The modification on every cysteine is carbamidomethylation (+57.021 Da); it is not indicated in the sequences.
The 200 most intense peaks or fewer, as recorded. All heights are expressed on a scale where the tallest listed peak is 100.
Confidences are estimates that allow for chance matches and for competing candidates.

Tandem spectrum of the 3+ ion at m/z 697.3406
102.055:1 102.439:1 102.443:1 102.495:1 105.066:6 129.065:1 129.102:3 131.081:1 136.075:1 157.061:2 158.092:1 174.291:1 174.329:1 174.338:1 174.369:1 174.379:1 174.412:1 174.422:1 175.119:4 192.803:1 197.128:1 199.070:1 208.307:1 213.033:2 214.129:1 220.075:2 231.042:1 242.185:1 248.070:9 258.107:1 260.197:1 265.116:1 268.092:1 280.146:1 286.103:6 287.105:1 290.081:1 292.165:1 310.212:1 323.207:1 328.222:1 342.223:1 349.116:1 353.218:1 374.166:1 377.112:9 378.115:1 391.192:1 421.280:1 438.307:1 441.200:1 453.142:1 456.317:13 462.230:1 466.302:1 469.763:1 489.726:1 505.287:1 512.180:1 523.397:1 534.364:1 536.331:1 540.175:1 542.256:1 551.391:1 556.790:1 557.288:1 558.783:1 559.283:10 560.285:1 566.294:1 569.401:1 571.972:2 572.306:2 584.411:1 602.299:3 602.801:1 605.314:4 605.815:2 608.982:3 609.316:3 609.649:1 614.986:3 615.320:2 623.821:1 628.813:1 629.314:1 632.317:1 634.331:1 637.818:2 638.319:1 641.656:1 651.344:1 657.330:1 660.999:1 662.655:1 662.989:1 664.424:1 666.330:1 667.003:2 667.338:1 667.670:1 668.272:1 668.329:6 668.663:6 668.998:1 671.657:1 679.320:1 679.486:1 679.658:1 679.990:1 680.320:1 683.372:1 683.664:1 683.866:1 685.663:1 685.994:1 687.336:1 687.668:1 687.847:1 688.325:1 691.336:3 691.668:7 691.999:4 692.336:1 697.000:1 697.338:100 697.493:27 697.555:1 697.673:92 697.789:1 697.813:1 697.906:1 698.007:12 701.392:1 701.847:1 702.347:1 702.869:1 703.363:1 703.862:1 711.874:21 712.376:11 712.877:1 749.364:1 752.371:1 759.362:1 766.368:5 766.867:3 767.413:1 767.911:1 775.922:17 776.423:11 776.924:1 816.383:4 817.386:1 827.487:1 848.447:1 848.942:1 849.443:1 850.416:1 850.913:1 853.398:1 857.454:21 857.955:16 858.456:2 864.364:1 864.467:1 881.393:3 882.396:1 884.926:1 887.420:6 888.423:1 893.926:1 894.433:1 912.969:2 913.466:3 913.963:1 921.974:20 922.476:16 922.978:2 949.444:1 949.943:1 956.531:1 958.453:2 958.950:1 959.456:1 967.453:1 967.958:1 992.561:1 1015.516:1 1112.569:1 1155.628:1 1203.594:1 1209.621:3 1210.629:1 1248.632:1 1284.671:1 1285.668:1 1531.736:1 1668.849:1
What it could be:
1. SCEYKGRPPKAGAEPASER: 99%
Elemental formula: C87H140N28O30S | Monoisotopic mass: 2089.0011 Da | Mass error: -0.5 ppm | Intensity explained: 80% | Bonds covered: 17 of 18 | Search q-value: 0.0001 | Residues whose order the peaks leave open: G6-R7
Labelled peaks:
Imm-E 102.055
int. AG 129.065
Imm-Y 136.075
y1-NH3 158.092
y1 175.119
int. GR 214.129
a2 220.075
b2 248.070
int. GAE 258.107
y5 2+ 280.146
int. CE 290.081
int. YK 292.165
int. PPK 323.207
int. KGR 342.223
a3 349.116
y3-NH3 374.166
b3 377.112
b3 isotope 378.115
y3 391.192
b7 2+ 441.200
int. CEY 453.142
y4 462.230
b8 2+ 489.726
int. YKGR 505.287
a4 512.180
b4 540.175
y5-NH3 542.256
y11 2+ 556.790
y11 2+ isotope 557.288
y5 559.283
y5 isotope 560.285
y16 3+ 571.972
y16 3+ isotope 572.306
b10 2+ 602.299
b10 2+ isotope 602.801
y12 2+ 605.314
y12 2+ isotope 605.815
y17 3+ 614.986
y17 3+ isotope 615.320
b11-H2O 2+ 628.813
b11-H2O 2+ isotope 629.314
b11 2+ 637.818
b11 2+ isotope 638.319
b12-H2O 2+ 657.330
b12 2+ 666.330
b5 668.272
y18 3+ 668.329
y18 3+ isotope 668.663
y18 3+ 2nd isotope 668.998
y6 688.325
precursor-H2O 3+ 691.336
precursor-NH3 3+ 691.668
precursor-NH3 3+ isotope 691.999
precursor-NH3 3+ 2nd isotope 692.336
precursor 3+ 697.338
precursor 3+ isotope 697.673
b13 2+ 701.847
b13 2+ isotope 702.347
y14-H2O 2+ 702.869
y14-NH3 2+ 703.363
y14-NH3 2+ isotope 703.862
y14 2+ 711.874
y14 2+ isotope 712.376
y14 2+ 2nd isotope 712.877
y7 759.362
b14 2+ 766.368
b14 2+ isotope 766.867
y15-NH3 2+ 767.413
y15-NH3 2+ isotope 767.911
y15 2+ 775.922
y15 2+ isotope 776.423
y15 2+ 2nd isotope 776.924
y8 816.383
y8 isotope 817.386
y16-H2O 2+ 848.447
y16-NH3 2+ 848.942
y16-NH3 2+ isotope 849.443
b16 2+ 850.416
b16 2+ isotope 850.913
a7 853.398
y16 2+ 857.454
y16 2+ isotope 857.955
y16 2+ 2nd isotope 858.456
b7-NH3 864.364
b7 881.393
b7 isotope 882.396
b17-H2O 2+ 884.926
y9 887.420
y9 isotope 888.423
b17 2+ 893.926
b17 2+ isotope 894.433
y17-H2O 2+ 912.969
y17-NH3 2+ 913.466
y17-NH3 2+ isotope 913.963
y17 2+ 921.974
y17 2+ isotope 922.476
y17 2+ 2nd isotope 922.978
b18-H2O 2+ 949.444
b18-H2O 2+ isotope 949.943
b18 2+ 958.453
b18 2+ isotope 958.950
b18 2+ 2nd isotope 959.456
y10 1015.516
y11 1112.569
b10 1203.594
y12 1209.621
y12 isotope 1210.629
b14 1531.736

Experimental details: The sample was sourced from Homo sapiens. Sample details: material: right atrium biopsy; clinical group: mitral valve regurgitation; fraction: 2. Proteins were proteolysed with trypsin. Acquisition details: instrument Q Exactive, fragmentation HCD.